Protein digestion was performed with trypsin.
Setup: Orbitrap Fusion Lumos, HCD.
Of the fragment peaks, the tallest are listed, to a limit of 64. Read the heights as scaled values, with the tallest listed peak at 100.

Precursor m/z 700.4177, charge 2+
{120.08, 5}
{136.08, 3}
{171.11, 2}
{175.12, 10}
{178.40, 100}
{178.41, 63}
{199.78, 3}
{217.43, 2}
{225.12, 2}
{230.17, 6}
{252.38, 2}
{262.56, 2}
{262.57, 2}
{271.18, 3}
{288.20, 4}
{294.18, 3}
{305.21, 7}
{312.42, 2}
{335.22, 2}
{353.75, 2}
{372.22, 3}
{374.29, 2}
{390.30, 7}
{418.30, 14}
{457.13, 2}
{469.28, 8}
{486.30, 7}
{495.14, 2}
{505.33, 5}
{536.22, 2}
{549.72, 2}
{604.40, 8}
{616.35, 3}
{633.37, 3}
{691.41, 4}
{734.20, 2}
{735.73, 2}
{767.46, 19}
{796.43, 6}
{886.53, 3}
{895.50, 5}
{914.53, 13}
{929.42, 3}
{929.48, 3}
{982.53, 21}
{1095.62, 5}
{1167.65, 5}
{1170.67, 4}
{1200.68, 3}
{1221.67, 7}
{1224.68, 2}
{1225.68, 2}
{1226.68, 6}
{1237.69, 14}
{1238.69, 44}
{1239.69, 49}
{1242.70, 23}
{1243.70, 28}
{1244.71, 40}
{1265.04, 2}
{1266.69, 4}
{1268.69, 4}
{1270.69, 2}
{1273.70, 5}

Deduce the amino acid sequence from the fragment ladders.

The precursor sits at m/z 700.4177 with charge 2+, so the neutral mass is 1398.821 Da.

In the y series, reading runs from the C-terminus and begins at water plus a proton (19.018):
y1 175.12: +156.10 = R
y2 288.20: +113.08 = L/I
y4 486.30: +198.10 = a gap that could be P + T
y5 633.37: +147.07 = F
y6 796.43: +163.06 = Y
y7 895.50: +99.07 = V
y8 982.53: +87.03 = S
Gap from the last y ion to MH+: 417.30 = L/I with the terminal +304.21

From a start of one proton (1.007), the b ions read from the N-terminal end:
b1 418.30: +417.29 = L/I with the terminal +304.21
b2 505.33: +87.03 = S
b3 604.40: +99.07 = V
b4 767.46: +163.06 = Y
b5 914.53: +147.07 = F

These singly charged ions give only part of the sequence: [+304.2071]-LSVYF{198.10}LR. L is written for L/I.

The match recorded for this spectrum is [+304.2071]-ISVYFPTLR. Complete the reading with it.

Gap 198.10 -> PT (198.100)
Total: 1398.820 Da calculated, 1398.821 Da from the precursor.

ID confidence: 99%
Fragment matches:
120.08: immonium F
136.08: immonium Y
175.12: y1
271.18: y2-NH3
288.20: y2
305.21: intact tag
372.22: y3-NH3
390.30: a1
418.30: b1
469.28: y4-NH3
486.30: y4
505.33: b2
604.40: b3
616.35: y5-NH3
633.37: y5
691.41: precursor-H2O(2+)
767.46: b4
796.43: y6
886.53: a5
895.50: y7
914.53: b5
982.53: y8